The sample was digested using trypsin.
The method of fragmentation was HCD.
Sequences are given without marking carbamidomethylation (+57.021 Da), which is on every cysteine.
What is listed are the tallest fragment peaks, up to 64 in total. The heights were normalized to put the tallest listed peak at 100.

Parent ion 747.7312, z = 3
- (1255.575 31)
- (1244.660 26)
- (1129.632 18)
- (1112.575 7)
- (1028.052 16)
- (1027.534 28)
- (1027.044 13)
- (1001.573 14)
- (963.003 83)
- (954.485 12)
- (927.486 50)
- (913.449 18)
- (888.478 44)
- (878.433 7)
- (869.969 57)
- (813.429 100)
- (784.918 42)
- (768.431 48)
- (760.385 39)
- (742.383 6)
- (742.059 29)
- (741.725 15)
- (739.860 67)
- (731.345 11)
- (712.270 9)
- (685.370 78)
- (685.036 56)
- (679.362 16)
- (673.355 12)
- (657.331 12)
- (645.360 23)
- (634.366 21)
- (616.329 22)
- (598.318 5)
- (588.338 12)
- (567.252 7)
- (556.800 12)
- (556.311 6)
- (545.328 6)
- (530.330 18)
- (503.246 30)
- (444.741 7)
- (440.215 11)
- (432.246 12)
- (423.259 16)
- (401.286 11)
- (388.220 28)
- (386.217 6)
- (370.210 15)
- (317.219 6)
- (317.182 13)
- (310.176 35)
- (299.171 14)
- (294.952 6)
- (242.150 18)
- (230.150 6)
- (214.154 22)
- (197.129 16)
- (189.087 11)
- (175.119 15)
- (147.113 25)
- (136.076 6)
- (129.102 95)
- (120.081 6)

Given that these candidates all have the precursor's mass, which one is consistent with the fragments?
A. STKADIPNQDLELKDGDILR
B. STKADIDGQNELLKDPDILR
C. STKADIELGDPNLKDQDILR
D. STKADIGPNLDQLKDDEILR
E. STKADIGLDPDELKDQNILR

Answer: D

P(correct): 99%
Marked peaks:
| m/z | ion |
|---|---|
| 175.119 | y(1) |
| 189.087 | b(2) |
| 214.154 | internal-QL-CO |
| 230.150 | internal-TK |
| 242.150 | internal-QL |
| 299.171 | b(3)-H2O |
| 317.182 | b(3) |
| 370.210 | b(4)-H2O |
| 388.220 | b(4) |
| 401.286 | y(3) |
| 440.215 | internal-PNLD |
| 444.741 | y(7)++ |
| 503.246 | b(5) |
| 530.330 | y(4) |
| 556.311 | y(9)-H2O++ |
| 556.800 | y(9)-NH3++ |
| 588.338 | a(6) |
| 598.318 | b(6)-H2O |
| 616.329 | b(6) |
| 645.360 | y(5) |
| 673.355 | b(7) |
| 679.362 | y(11)++ |
| 685.036 | y(18)+++ |
| 685.370 | y(18)+++ M+1 |
| 741.725 | precursor-H2O+++ |
| 742.059 | precursor-NH3+++ |
| 742.383 | y(6)-H2O |
| 760.385 | y(6) |
| 784.918 | y(13)++ |
| 813.429 | y(14)++ |
| 869.969 | y(15)++ |
| 888.478 | y(7) |
| 927.486 | y(16)++ |
| 954.485 | y(17)-NH3++ |
| 963.003 | y(17)++ |
| 1001.573 | y(8) |
| 1027.044 | y(18)++ |
| 1129.632 | y(9) |
| 1244.660 | y(10) |